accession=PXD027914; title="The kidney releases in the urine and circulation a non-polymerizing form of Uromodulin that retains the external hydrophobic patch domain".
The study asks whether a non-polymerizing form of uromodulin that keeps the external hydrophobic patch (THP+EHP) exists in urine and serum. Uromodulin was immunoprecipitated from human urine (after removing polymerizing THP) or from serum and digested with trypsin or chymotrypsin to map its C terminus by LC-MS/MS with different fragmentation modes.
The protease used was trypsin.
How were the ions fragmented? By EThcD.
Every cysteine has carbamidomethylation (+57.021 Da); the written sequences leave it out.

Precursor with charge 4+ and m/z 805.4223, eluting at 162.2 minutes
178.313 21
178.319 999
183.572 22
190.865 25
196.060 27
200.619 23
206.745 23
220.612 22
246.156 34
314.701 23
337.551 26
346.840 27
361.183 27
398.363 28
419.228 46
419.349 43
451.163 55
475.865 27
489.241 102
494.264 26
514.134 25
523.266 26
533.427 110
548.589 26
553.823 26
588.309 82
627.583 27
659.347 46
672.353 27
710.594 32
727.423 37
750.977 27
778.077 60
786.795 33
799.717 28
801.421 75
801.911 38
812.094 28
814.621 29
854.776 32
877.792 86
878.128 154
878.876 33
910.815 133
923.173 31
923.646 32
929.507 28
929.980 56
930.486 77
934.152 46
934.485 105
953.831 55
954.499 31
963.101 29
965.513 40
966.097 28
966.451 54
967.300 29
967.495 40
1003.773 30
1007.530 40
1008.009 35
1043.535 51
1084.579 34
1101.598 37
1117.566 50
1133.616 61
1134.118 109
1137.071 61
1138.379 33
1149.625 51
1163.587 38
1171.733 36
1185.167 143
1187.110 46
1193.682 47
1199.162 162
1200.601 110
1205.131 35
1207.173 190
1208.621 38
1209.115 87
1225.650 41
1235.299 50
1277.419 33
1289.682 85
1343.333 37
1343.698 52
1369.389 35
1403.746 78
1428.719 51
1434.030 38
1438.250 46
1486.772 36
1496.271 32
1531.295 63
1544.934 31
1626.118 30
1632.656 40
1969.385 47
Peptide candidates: {"AYLAPGLNAVFSEHAFAVYPIVTQAVGADAR": "probable"}
Calculated monoisotopic mass: 3217.6560 Da
Precursor error: +1.3 ppm
Measured neutral mass: 3217.660 Da
Ions assigned: 246.156: y2; 361.183: y3; 419.228: b4; 489.241: y5; 494.264: y10²⁺; 588.309: y6; 659.347: y7; 672.353: y19³⁺; 929.980: b18²⁺; 930.486: b18²⁺ isotope; 934.152: y27³⁺; 934.485: y18-H2O²⁺; 1008.009: y19²⁺; 1043.535: z20²⁺; 1084.579: z11; 1133.616: c11-H; 1343.698: y13-NH3; 1438.250: c28²⁺; 1531.295: c30²⁺